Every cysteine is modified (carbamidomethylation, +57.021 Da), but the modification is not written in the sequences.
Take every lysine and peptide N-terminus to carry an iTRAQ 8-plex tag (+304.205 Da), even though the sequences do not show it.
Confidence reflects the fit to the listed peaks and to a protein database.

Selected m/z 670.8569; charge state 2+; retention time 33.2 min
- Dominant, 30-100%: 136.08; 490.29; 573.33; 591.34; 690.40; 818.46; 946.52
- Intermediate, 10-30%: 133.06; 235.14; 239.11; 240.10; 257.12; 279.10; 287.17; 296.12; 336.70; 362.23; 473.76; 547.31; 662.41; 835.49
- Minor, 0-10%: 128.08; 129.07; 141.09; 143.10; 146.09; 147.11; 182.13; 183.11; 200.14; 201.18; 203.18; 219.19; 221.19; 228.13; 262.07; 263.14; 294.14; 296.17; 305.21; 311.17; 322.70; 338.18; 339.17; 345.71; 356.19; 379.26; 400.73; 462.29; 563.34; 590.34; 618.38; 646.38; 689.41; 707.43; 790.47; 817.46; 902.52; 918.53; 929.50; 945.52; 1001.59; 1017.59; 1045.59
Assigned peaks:
133.06  y1
136.08  imm. Y
200.14  internal VQ-CO
228.13  internal VQ
235.14  internal VY-CO
257.12  internal QQ
263.14  internal VY
279.10  y2-NH3
296.12  y2
356.19  internal VQQ
362.23  b1
462.29  a2
490.29  b2
563.34  a3
573.33  b3-H2O
591.34  b3
662.41  a4
690.40  b4
790.47  a5
818.46  b5
918.53  a6
929.50  b6-NH3
946.52  b6
1017.59  a7
1045.59  b7
Best hit: GQTVQQVYN
Confidence: 99%
Close rivals: none found
Mods: only the fixed ones
Error: -3.5 ppm
Share of listed intensity explained: 71%
Backbone bonds with an ion: 8 of 8
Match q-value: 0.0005

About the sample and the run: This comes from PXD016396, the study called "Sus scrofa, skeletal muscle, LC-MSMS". The analysed material came from Sus scrofa domesticus. Sample conditions: run type: fraction series; strain: Duroc x Landrace x Large White crossbred; material: longissimus dorsi skeletal muscle; multiplexed diets: control (1.31% lysine), lysine deficiency (0.83% lysine), lysine rescue, pooled reference; fraction: 10. Proteins were digested with trypsin. Acquisition: HCD on Orbitrap Fusion.